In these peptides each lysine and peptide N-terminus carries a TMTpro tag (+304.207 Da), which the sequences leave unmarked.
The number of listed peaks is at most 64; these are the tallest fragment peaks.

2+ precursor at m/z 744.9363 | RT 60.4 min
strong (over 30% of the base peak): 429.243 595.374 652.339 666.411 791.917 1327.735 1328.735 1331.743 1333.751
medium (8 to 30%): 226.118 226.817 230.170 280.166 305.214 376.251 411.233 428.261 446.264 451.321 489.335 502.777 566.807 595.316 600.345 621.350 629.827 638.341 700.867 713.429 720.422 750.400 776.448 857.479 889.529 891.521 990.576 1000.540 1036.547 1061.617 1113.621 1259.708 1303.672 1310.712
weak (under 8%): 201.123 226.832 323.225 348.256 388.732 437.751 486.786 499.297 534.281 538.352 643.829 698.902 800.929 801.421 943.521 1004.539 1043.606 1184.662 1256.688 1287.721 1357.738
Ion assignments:
305.214  intact tag
348.256  a1
376.251  b1
411.233  y4-NH3
428.261  y4
489.335  b2
499.297  y5
600.345  y6
713.429  y7
776.448  b5
889.529  b6
943.521  y9
990.576  b7
1000.540  y10
1043.606  b8-H2O
1061.617  b8
1113.621  y11
Candidates, best first:
1) ALGTQ[Deamidated]ITAPVGR	0.98
Modifications: deamidation on Q5; Formula: C59[13C]7H114N16[15N]2O20; Monoisotopic mass: 1487.8632 Da; Precursor mass error: -3.5 ppm; Intensity explained: 18%; Bond coverage: 7 of 11; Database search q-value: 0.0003; Taxon: Bdellovibrio bacteriovorus; Measured neutral mass: 1487.858 Da; Residues the ladder does not order: T4-Q5, P9-R12

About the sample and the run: The protease here was trypsin. Acquisition instrument: Orbitrap Fusion Lumos.